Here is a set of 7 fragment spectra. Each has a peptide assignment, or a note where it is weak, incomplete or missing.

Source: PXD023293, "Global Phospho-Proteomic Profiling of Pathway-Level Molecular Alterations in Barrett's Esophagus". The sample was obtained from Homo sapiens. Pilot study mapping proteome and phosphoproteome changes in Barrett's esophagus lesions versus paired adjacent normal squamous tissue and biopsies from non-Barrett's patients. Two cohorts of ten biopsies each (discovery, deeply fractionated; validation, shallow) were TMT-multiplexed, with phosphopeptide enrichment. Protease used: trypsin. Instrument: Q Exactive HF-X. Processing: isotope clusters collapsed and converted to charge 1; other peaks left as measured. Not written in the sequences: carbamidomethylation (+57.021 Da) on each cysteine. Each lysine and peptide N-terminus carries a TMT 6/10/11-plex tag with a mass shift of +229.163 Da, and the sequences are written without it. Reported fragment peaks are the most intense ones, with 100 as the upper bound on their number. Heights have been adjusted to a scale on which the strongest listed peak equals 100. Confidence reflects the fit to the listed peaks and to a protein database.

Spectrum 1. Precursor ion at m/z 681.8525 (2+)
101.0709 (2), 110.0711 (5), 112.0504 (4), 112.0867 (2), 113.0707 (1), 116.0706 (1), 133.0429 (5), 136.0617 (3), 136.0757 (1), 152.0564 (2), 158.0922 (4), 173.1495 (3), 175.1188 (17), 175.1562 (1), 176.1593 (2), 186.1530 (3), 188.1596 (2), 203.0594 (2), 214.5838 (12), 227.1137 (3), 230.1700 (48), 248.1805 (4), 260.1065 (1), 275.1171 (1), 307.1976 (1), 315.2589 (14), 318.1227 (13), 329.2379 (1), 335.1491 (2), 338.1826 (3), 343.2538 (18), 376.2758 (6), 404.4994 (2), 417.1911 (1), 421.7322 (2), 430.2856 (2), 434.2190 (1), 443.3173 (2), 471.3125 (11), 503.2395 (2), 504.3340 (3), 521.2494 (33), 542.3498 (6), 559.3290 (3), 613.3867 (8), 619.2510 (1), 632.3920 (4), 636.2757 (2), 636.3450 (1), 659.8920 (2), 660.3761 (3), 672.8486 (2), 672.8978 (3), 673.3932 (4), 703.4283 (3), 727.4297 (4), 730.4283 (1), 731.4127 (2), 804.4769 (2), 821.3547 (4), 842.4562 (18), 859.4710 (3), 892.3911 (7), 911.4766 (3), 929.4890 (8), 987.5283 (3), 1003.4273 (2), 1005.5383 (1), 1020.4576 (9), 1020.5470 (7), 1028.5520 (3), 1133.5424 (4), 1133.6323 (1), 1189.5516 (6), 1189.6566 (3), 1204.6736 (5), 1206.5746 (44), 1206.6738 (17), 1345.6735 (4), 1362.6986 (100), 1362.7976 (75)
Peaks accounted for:
mz,ion
101.0709,immonium Q
112.0867,immonium R-NH3
133.0429,immonium C(cam)
158.0922,y(1)-NH3
175.1188,y(1)
230.1700,cleaved tag
315.2589,a(1)
318.1227,y(2)-NH3
335.1491,y(2)
343.2538,b(1)
417.1911,y(3)-NH3
434.2190,y(3)
443.3173,a(2)
471.3125,b(2)
503.2395,y(4)-H2O
521.2494,y(4)
542.3498,b(3)
613.3867,b(4)
619.2510,y(5)-NH3
636.2757,y(5)
672.8486,precursor-H2O++
727.4297,b(5)
821.3547,y(7)
842.4562,b(6)
892.3911,y(8)
911.4766,b(7)-H2O
929.4890,b(7)
1003.4273,y(9)-NH3
1020.4576,y(9)
1028.5520,b(8)
1362.6986,precursor
Suggested sequence: LQAANDSVCR (99%)

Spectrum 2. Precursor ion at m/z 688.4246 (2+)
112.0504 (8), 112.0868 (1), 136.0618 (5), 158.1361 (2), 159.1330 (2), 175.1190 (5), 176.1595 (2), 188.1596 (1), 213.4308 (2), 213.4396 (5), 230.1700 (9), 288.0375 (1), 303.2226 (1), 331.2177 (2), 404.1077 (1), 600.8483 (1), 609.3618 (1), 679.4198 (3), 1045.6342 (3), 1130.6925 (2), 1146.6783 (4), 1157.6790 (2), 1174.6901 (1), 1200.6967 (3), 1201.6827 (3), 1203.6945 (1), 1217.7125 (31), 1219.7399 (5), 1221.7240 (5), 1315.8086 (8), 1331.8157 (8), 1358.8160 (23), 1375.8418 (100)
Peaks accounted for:
mz,ion
112.0868,immonium R-NH3
175.1190,y(1)
230.1700,cleaved tag
303.2226,a(1)
331.2177,b(1)
679.4198,precursor-H2O++
1045.6342,y(7)
1130.6925,b(6)
1375.8418,precursor
Suggested sequence: TTINKNAR (90%)

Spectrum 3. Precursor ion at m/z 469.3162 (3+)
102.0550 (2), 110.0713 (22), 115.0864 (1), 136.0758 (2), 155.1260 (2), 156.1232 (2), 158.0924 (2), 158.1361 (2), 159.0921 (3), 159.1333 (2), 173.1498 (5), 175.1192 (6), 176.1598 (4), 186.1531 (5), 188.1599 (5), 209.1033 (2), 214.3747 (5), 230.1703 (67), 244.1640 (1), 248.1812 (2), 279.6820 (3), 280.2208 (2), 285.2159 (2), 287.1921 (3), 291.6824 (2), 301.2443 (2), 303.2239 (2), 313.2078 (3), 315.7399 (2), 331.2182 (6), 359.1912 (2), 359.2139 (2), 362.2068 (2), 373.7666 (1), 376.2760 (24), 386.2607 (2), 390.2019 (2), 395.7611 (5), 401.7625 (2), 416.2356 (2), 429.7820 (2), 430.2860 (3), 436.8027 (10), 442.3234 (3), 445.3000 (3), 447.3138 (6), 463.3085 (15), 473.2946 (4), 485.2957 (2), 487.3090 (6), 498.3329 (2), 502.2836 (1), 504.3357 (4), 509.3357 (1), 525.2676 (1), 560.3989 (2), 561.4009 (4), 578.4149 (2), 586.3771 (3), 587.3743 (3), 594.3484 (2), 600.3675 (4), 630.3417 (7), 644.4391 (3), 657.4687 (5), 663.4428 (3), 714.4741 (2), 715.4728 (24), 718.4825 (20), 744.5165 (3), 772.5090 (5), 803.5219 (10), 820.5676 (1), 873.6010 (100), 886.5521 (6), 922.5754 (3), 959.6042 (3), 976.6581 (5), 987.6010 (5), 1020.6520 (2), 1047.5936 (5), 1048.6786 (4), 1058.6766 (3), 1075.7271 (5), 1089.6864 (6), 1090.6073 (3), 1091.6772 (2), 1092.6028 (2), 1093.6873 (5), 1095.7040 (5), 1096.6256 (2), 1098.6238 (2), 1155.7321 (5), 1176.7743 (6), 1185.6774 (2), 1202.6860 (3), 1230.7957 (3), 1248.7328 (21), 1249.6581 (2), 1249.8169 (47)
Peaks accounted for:
mz,ion
230.1703,cleaved tag
303.2239,a(1)
331.2182,b(1)
376.2760,y(1)
430.2860,b(2)
487.3090,b(3)
586.3771,b(4)
820.5676,y(3)
976.6581,y(5)
1075.7271,y(6)
Suggested sequence: TVGVSKK (80%); alternatively TVGVKSK (5%)
The peaks leave doubt about the order of one residue pair.

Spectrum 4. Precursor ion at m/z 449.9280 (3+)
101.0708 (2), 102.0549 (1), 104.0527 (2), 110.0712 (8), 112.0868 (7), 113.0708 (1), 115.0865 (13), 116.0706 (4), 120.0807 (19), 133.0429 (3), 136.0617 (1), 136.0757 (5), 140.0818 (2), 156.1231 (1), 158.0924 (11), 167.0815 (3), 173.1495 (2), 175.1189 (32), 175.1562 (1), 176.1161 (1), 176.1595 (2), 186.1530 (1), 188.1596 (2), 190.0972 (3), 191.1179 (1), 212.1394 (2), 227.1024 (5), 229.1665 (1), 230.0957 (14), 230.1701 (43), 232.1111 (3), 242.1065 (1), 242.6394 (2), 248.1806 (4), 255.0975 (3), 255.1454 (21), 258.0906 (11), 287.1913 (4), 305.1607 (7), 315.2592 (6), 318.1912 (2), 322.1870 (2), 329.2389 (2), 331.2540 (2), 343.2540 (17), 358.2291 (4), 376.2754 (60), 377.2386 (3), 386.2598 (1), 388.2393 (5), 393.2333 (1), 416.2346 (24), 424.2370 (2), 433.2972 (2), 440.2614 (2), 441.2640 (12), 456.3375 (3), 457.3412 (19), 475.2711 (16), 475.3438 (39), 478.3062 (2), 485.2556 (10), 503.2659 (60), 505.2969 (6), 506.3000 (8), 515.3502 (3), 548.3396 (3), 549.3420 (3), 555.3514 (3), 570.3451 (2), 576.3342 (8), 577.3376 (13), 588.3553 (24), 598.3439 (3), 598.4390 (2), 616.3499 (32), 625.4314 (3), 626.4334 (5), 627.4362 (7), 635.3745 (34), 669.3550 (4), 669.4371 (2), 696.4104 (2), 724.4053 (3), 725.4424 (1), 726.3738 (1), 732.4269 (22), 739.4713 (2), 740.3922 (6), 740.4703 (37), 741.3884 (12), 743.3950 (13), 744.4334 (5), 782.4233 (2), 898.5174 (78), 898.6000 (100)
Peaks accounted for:
mz,ion
102.0549,immonium E
133.0429,immonium C(cam)
230.1701,cleaved tag
287.1913,b(1)
318.1912,y(3)++
376.2754,y(1)
388.2393,a(2)
416.2346,b(2)
475.2711,a(3)
475.3438,y(2)
485.2556,b(3)-H2O
503.2659,b(3)
588.3553,a(4)
598.3439,b(4)-H2O
616.3499,b(4)
635.3745,y(3)
732.4269,y(4)
Suggested sequence: GESLPCVK (99%)

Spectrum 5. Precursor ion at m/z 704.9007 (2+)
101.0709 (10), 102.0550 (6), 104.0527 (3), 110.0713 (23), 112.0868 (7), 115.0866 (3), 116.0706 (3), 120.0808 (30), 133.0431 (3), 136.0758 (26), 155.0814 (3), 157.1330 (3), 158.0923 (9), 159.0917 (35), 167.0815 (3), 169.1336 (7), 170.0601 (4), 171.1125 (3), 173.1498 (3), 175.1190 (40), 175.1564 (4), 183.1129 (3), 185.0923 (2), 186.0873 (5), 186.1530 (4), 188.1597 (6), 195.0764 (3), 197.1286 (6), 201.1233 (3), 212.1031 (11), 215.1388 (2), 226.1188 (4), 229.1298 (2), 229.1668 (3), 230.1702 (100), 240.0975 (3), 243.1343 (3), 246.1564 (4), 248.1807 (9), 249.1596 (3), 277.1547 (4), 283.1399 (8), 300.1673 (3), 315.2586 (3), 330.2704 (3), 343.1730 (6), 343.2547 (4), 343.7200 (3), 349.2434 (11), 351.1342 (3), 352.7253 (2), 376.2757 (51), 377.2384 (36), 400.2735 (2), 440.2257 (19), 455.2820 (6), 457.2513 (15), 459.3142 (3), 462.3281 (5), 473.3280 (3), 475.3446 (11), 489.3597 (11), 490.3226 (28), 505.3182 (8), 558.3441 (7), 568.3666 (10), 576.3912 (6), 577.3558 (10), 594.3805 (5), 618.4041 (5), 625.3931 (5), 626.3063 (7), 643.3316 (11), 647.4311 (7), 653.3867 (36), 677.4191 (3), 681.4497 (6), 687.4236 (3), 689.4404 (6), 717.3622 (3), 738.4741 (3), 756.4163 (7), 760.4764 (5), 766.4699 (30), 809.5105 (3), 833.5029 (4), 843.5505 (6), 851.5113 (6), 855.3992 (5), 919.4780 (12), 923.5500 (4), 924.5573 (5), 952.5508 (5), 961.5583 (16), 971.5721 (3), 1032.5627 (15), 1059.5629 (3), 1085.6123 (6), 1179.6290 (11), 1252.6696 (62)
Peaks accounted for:
mz,ion
112.0868,immonium R-NH3
120.0808,immonium F
136.0758,immonium Y
158.0923,y(1)-NH3
159.0917,immonium W
175.1190,y(1)
229.1298,y(4)++
230.1702,cleaved tag
246.1564,y(2)
283.1399,PNA internal
343.1730,y(3)-NH3
349.2434,a(1)
377.2384,b(1)
440.2257,y(4)-NH3
457.2513,y(4)
462.3281,a(2)
490.3226,b(2)
625.3931,a(3)
626.3063,y(5)-NH3
643.3316,y(5)
653.3867,b(3)
738.4741,a(4)
756.4163,y(6)
766.4699,b(4)
919.4780,y(7)
924.5573,a(5)
952.5508,b(5)
1032.5627,y(8)
Suggested sequence: FLYIWPNAR (99%)

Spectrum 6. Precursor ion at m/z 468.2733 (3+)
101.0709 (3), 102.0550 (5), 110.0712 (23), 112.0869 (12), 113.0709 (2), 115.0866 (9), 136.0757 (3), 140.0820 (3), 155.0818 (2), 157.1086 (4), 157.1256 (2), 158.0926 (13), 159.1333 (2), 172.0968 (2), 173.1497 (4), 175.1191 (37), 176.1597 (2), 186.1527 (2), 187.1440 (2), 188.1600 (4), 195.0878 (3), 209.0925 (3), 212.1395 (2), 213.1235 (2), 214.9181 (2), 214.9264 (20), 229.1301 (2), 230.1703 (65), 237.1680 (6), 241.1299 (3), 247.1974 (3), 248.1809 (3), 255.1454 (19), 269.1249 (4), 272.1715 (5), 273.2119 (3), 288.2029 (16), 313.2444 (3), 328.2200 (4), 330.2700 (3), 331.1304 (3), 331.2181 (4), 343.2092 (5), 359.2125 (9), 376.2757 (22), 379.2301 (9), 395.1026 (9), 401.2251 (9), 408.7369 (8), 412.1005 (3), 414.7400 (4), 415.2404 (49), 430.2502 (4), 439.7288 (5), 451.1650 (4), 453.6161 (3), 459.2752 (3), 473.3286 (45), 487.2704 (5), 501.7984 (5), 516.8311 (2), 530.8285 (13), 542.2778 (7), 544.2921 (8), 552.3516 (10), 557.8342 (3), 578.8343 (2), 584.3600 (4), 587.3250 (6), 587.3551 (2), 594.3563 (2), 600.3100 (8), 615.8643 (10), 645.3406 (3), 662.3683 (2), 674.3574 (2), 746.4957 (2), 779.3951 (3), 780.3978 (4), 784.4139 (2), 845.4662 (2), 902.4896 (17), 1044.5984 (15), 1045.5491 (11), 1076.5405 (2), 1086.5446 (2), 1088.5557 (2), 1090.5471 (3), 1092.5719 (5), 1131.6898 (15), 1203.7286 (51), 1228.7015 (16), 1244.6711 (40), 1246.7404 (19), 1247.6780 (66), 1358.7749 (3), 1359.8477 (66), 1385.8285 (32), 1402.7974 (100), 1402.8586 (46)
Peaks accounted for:
mz,ion
102.0550,immonium E
112.0869,immonium R-NH3
230.1703,cleaved tag
237.1680,y(2)++
331.2181,a(1)
359.2125,b(1)
376.2757,y(1)
401.2251,b(6)++
430.2502,b(2)
459.2752,a(3)
473.3286,y(2)
487.2704,b(3)
544.2921,b(4)
584.3600,y(3)-H2O
645.3406,b(5)
784.4139,b(6)-NH3
1044.5984,y(8)
1402.7974,precursor
Suggested sequence: EAGGTREPK (90%)

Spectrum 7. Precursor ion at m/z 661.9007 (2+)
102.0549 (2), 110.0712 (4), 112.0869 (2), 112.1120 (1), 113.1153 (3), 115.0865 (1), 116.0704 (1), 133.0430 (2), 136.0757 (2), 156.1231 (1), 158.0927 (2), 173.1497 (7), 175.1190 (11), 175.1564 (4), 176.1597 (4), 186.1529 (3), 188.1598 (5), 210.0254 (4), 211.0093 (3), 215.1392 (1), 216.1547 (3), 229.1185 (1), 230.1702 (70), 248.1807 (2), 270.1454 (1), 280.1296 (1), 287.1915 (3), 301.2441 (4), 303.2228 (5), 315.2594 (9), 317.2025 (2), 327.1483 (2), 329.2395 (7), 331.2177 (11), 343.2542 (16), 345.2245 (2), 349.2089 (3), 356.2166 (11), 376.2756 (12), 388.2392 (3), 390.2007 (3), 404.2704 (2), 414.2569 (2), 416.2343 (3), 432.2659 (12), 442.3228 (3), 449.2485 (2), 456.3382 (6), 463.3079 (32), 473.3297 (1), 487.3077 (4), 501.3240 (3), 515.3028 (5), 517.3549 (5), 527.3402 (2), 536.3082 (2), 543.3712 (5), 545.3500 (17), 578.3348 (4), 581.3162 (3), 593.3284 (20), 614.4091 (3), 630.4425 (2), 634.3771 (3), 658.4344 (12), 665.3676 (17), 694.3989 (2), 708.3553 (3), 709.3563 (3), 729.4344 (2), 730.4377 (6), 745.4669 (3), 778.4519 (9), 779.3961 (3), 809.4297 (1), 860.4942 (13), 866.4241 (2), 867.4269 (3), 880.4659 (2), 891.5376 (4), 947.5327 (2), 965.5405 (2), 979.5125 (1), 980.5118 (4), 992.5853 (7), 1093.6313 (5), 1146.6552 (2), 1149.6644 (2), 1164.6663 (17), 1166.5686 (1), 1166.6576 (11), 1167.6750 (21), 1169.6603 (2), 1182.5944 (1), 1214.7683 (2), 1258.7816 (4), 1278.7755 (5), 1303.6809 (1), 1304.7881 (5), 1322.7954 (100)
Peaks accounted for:
mz,ion
230.1702,cleaved tag
303.2228,a(1)
331.2177,b(1)
376.2756,y(1)
404.2704,a(2)
414.2569,b(2)-H2O
432.2659,b(2)
463.3079,y(2)
517.3549,a(3)
527.3402,b(3)-H2O
545.3500,b(3)
578.3348,y(3)
630.4425,a(4)
658.4344,b(4)
665.3676,y(4)
745.4669,b(5)
778.4519,y(5)
860.4942,b(6)
891.5376,y(6)
947.5327,b(7)
992.5853,y(7)
1322.7954,precursor
Suggested sequence: TTLISDSK (99%)